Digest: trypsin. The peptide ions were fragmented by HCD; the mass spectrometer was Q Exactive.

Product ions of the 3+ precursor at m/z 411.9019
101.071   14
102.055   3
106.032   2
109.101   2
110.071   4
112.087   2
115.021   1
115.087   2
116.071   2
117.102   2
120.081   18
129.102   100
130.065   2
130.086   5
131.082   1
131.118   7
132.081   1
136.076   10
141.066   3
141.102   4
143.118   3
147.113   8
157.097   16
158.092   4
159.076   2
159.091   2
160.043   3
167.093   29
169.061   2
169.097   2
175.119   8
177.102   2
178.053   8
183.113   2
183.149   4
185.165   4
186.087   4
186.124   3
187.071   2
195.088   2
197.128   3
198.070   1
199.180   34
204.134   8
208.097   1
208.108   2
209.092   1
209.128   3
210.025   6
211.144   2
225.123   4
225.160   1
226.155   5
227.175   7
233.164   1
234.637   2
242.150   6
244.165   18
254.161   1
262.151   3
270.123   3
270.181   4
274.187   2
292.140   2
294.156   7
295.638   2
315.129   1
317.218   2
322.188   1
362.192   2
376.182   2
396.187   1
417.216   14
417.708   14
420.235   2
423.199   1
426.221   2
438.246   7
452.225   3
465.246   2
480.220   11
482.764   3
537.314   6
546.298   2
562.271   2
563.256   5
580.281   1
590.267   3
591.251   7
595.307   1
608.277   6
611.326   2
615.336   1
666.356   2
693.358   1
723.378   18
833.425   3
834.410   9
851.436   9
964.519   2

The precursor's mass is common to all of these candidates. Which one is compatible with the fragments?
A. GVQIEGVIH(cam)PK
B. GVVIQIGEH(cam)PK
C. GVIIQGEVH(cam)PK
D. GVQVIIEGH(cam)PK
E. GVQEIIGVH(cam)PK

C (GVIIQGEVH(cam)PK). The matched b and y ions number 4 for A, 4 for B, 13 for C, 4 for D and 5 for E.

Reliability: 90%
Assignments: 147.113 y1 +K, 244.165 y2 +P, 438.246 y3 +H(cam), 537.314 y4 +V, 666.356 y5 +E, 723.378 y6 +G, 362.192 y6++, 851.436 y7 +Q, 426.221 y7++, 964.519 y8 +I, 482.764 y8++, 157.097 b2 +GV, 270.181 b3 +I, 130.086 y1-NH3, 226.155 y2-H2O, 420.235 y3-H2O, 833.425 y7-H2O, 834.410 y7-NH3, 417.216 y7-H2O++, 417.708 y7-NH3++, 129.102 a2, 158.092 internal QG-CO, 159.076 internal GE-CO, 169.061 internal GE-H2O, 186.087 internal QG, 187.071 internal GE, 199.180 internal II-CO, 227.175 internal II, 242.150 internal IQ, 292.140 internal H(cam)P, 294.156 internal VH(cam), 315.129 internal QGE, 423.199 internal EVH(cam), 480.220 internal GEVH(cam), 101.071 Q immonium, 102.055 E immonium, 110.071 H immonium